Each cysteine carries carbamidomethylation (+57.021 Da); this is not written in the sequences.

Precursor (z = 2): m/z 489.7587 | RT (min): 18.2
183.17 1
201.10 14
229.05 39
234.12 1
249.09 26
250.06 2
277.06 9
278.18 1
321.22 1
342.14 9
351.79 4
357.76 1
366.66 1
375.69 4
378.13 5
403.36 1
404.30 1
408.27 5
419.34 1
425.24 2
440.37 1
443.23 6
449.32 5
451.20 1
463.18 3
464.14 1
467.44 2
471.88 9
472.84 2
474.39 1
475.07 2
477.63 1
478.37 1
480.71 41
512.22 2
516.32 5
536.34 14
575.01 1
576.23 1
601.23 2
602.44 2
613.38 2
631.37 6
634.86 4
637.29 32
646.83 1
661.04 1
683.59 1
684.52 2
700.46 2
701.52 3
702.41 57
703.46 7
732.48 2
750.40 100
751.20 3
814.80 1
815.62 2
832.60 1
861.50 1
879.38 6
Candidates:
1) VELTSAGSSK	99%
Mods: none; Formula: C40H71N11O17; Calculated mass: 977.5029 Da; Matched intensity: 60%; From protein: Large ribosomal subunit protein bL12 (rplL, A6QEJ2); Residues: 58-67
Labelled peaks:
201.10	a2
229.05	b2
342.14	b3
375.69	y8++
378.13	y4
443.23	b4
449.32	y5
480.71	precursor-H2O++
536.34	y6
601.23	b6
637.29	y7
732.48	y8-H2O
750.40	y8
879.38	y9

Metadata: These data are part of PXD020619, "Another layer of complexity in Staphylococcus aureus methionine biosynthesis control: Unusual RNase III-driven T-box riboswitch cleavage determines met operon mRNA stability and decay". Source species: Staphylococcus aureus subsp. aureus str. Newman. Conditions of this sample: strain: Newman; material: cells; medium: chemically defined medium without methionine; treatment: methionine addition after methionine deprivation; dose: 10 mM methionine; time: 240 min after methionine addition; method: Orbitrap Elite, label-free. The enzyme used for digestion was trypsin. Fragmentation = CID. Fragment masses are of low resolution, good to about 0.5 m/z.